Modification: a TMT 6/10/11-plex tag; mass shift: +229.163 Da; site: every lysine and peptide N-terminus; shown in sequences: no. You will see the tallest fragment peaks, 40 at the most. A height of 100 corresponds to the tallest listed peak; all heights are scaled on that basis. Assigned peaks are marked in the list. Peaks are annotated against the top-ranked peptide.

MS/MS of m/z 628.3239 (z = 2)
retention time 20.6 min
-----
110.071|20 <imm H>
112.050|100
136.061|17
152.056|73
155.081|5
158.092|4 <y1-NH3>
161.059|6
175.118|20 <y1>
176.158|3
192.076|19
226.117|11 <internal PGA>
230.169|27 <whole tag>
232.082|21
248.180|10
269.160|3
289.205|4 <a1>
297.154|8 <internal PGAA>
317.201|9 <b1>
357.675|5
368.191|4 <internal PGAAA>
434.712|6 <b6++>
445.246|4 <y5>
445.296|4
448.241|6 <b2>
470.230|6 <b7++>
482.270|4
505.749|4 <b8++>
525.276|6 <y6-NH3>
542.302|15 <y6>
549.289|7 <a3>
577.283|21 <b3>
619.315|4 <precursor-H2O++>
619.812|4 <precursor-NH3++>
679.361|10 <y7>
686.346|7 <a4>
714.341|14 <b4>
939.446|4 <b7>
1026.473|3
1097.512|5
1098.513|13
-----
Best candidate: SMEHPGAAAR
ID confidence: very likely
PTMs: only the fixed ones | Error: -0.8 ppm | Bond coverage: 9 of 9 | Measured neutral mass: 1254.633 Da

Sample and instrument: enzyme=trypsin. How were the ions fragmented? By HCD.